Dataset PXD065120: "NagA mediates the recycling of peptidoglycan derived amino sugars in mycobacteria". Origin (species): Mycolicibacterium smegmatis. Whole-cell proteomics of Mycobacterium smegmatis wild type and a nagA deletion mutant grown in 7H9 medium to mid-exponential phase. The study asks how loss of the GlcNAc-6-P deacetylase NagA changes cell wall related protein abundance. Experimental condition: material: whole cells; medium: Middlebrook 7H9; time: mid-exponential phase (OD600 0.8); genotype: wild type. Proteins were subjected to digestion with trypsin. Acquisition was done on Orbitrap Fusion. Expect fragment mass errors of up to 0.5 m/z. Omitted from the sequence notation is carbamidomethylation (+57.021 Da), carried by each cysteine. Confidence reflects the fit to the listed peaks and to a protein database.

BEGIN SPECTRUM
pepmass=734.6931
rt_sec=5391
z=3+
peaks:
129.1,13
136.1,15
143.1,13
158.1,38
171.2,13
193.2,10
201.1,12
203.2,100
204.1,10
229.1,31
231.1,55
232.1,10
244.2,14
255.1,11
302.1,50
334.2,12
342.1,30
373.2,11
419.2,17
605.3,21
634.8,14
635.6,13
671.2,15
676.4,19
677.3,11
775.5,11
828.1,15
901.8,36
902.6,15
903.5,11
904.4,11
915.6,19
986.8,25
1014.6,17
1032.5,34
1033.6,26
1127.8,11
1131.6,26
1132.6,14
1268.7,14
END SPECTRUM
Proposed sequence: MVAVFADAEHVEQVAGEFPR (prob. 99%)
Mass error: -0.0 ppm | Share of listed intensity explained: 68% | Bonds covered: 11 of 19 | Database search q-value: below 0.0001 | Source protein: Polyketide synthase (pks, Q3L885) | Location: 2230-2249 | Species: Mycolicibacterium smegmatis | Neutral mass: 2201.057 Da | Order not fixed by the main ion series: M1-V2, F5-E9, G16-E17, F18-R20
Fragment assignments: [(158.1, "y1-NH3"), (201.1, "b4²⁺ or y3-H2O²⁺"), (203.2, "a2"), (231.1, "b2"), (255.1, "y2-NH3"), (302.1, "b3"), (373.2, "a4"), (419.2, "y3"), (605.3, "y5"), (634.8, "y11²⁺"), (676.4, "y6"), (775.5, "y7"), (828.1, "y15²⁺ or b16²⁺"), (901.8, "y16²⁺"), (903.5, "y8"), (986.8, "y18²⁺"), (1014.6, "b19²⁺ or y9-H2O"), (1032.5, "y9"), (1033.6, "y9 13C"), (1131.6, "y10"), (1132.6, "y10 13C"), (1268.7, "y11")]